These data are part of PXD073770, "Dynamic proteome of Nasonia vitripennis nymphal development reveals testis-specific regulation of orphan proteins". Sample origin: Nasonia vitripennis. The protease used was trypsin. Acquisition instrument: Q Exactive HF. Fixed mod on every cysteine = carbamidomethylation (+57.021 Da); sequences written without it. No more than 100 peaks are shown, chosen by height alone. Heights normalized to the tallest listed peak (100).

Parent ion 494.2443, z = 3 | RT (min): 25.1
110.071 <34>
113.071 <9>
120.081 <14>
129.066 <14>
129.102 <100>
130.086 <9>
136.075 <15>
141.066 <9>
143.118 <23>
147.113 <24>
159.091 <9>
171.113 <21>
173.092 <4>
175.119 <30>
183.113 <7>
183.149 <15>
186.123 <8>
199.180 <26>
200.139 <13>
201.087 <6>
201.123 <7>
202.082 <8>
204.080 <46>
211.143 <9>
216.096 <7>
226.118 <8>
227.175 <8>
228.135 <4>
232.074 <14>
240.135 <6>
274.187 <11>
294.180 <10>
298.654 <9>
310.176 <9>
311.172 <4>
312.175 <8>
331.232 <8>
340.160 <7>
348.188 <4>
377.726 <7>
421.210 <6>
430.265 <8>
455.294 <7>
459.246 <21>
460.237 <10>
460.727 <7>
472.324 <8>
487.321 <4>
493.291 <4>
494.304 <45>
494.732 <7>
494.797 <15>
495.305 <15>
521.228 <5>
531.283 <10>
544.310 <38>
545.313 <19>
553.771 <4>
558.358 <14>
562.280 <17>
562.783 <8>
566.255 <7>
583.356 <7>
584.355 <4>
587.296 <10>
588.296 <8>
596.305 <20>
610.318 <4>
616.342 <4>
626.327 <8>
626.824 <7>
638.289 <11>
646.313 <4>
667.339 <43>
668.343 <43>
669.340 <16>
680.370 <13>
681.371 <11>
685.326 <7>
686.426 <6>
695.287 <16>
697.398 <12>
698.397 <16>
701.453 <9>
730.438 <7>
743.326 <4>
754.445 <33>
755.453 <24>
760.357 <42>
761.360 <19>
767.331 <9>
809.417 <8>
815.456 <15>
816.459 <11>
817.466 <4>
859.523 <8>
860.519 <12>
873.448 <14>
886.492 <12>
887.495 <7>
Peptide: DNKWQNVHFHR - firm
Modifications: none | Calculated mass: 1479.7120 Da | Mass error: -0.6 ppm | Share of listed intensity explained: 16% | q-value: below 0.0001 | Observed mass: 1479.711 Da
Ion assignments: immonium H = 110.071; immonium F = 120.081; immonium W = 159.091; y1 = 175.119; a2 = 202.082; y4²⁺ = 298.654; y2 = 312.175; b3-H2O = 340.160; y5²⁺ = 348.188; y3 = 459.246; y7-NH3²⁺ = 460.727; y8-NH3²⁺ = 553.771; y8²⁺ = 562.280; y8²⁺+i = 562.783; y4 = 596.305; y9²⁺ = 626.327; y9²⁺+i = 626.824; y6 = 809.417
Further peaks fit a co-eluting peptide: KVNIQNIGDGKYK (3+), giving y1 = 147.113; y2 = 310.176; b4 = 455.294; b5 = 583.356; y5 = 610.318; y6 = 667.339; b6 = 697.398